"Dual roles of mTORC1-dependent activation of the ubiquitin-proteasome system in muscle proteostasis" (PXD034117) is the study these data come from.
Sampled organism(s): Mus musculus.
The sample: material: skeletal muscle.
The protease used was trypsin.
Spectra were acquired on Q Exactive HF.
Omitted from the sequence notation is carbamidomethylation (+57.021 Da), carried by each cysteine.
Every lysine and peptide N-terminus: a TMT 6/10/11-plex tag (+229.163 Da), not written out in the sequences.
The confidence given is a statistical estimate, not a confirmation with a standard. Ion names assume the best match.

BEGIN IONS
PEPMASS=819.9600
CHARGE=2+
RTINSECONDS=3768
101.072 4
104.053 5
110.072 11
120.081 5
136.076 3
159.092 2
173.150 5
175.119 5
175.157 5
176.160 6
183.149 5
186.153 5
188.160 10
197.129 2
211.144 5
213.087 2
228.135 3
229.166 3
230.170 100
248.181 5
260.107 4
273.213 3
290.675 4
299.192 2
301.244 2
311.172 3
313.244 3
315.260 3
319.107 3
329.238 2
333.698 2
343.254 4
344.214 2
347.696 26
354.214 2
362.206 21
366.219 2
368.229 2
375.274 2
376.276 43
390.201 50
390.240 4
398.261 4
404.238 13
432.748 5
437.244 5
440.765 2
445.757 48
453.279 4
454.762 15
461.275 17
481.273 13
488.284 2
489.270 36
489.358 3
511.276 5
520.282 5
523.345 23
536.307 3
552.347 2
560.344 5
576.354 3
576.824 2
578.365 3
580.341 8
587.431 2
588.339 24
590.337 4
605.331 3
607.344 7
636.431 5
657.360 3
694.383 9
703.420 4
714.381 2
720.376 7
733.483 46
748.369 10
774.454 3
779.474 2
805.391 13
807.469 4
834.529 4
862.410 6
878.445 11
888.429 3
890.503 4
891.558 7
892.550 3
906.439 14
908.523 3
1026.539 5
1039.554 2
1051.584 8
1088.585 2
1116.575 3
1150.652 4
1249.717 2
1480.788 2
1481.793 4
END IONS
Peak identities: 120.081 (F immonium), 183.149 (int(PL-CO)), 211.144 (int(PL)), 230.170 (intact tag), 260.107 (int(VC)), 319.107 (int(CGT)), 362.206 (a1), 376.276 (y1), 390.201 (b1), 461.275 (a2), 489.270 (b2), 523.345 (y2), 560.344 (a3), 588.339 (b3), 636.431 (y3), 720.376 (a4), 733.483 (y4), 748.369 (b4), 805.391 (b5), 834.529 (y5), 878.445 (a6), 888.429 (b6-H2O), 891.558 (y6), 906.439 (b6), 1051.584 (y7), 1088.585 (a8), 1116.575 (b8), 1150.652 (y8), 1249.717 (y9)
Match: CVVCGTPLFK
Confidence in the match: 99%
Calculated monoisotopic mass: 1637.9039 Da
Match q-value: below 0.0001
Protein's organism: Mus musculus
Residues the ladder does not order: none